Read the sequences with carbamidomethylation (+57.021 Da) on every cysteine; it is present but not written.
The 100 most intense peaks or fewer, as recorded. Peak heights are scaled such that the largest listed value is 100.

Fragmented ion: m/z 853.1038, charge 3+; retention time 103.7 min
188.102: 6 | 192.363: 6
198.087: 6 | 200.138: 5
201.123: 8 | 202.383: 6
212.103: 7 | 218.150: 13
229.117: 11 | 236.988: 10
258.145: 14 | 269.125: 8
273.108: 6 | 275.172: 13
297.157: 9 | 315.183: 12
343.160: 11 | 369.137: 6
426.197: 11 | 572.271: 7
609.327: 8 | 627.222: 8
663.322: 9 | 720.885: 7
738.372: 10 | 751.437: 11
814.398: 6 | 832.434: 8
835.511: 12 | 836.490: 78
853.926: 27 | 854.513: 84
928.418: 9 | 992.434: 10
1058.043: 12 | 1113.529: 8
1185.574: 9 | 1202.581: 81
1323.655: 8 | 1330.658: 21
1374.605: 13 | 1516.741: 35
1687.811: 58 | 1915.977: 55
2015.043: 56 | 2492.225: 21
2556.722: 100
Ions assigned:
201.123 a2+
229.117 b2+
258.145 y2-NH3+
275.172 y2+
315.183 int(WK)
343.160 b3+
426.197 b4-H2O+
663.322 y5+
992.434 y8+
1185.574 y10-NH3+
1202.581 y10+
1330.658 y11+
1516.741 y12+
1915.977 y16+
2015.043 y17+
Candidate sequences:
  LDNTVVGQTIWKPISNQSWDQK 90%
Mods: none | Monoisotopic mass: 2556.2973 Da | Precursor mass error: -3.0 ppm | Intensity explained: 38% | Bond coverage: 10 of 21 | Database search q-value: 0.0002 | From protein: Serine/threonine-protein kinase N2 (Pkn2, O08874) | Neutral mass: 2556.290 Da | Residues the ladder does not order: L1-D2, T4-V5, G7-I10, P13-I14, S15-Q17, S18-D20, Q21-K22

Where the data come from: In terms of species, the sample is from Rattus norvegicus. The enzyme used for digestion was trypsin. Mass spectrometer: Q Exactive.